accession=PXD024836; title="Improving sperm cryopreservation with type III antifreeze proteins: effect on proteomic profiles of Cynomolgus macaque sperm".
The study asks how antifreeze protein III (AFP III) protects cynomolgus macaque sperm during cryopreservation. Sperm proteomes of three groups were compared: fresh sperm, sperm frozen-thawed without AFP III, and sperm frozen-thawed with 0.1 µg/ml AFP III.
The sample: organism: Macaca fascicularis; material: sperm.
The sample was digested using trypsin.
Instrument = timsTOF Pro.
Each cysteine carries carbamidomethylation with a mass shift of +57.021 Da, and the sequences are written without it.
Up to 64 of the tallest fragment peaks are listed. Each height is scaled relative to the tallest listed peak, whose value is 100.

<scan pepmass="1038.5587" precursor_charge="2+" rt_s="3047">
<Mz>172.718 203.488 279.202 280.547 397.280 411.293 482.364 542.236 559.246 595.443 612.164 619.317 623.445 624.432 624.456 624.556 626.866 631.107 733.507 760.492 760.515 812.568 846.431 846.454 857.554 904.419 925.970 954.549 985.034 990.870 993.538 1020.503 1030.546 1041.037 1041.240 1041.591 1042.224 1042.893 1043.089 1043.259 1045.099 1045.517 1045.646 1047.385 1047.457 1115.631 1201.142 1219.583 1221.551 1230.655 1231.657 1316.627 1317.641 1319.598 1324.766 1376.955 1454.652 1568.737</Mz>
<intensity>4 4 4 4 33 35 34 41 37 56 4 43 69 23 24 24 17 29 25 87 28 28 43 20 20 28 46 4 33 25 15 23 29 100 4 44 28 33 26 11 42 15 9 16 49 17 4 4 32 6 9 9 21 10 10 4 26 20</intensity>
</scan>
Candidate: LLALVIHPEEDVQIQACK - 90%
PTMs: only the fixed ones | Formula: C92H154N24O28S | Calculated monoisotopic mass: 2075.1085 Da | Backbone bonds with an ion: 7 of 17 | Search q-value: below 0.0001 | Observed mass: 2075.103 Da
Annotation:
411.293	b4+
619.317	y5+
623.445	b6+
760.515	b7+
846.454	y7+
857.554	b8+
1115.631	b10+
1219.583	y10+
1230.655	b11+
1316.627	y11+